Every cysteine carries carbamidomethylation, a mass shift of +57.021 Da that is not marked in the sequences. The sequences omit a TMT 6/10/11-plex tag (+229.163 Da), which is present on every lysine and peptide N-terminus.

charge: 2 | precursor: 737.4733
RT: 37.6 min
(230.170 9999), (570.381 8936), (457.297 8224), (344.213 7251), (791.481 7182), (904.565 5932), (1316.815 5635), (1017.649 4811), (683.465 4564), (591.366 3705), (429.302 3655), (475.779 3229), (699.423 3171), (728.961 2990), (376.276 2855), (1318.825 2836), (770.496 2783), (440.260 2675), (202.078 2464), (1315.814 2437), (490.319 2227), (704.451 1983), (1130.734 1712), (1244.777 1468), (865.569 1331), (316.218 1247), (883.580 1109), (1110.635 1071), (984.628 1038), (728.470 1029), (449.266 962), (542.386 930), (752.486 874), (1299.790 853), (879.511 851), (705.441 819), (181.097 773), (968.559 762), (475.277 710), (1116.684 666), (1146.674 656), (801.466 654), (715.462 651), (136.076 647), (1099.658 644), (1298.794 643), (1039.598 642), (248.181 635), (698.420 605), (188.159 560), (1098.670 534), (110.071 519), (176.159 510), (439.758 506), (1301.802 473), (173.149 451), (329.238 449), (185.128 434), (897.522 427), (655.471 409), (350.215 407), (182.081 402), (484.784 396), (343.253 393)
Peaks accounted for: 376.276 y1; 490.319 y2; 591.366 y3; 704.451 y4; 791.481 y5; 904.565 y6; 1017.649 y7; 1130.734 y8; 344.213 b1; 457.297 b2; 570.381 b3; 683.465 b4; 770.496 b5; 883.580 b6; 984.628 b7; 1098.670 b8; 752.486 b5-18; 865.569 b6-18; 316.218 a1; 429.302 a2; 542.386 a3; 655.471 a4; 728.470 parent-18^2; 728.961 parent-17^2; 230.170 whole tag
Plausible peptides: {"NIIISLTNK": 0.99}
Mods: only the fixed ones
Precursor mass error: -0.8 ppm
Explained intensity: 67%
Backbone bonds with an ion: 8 of 8
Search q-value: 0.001
Precursor neutral mass: 1472.932 Da

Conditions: The material is from Chryseobacterium sp. P567. Sample details: strain: WX1; material: cells; time: 24 h; medium: doxycycline degradation medium. For digestion, trypsin was used. Fragmentation: HCD; instrument: Orbitrap Exploris 480.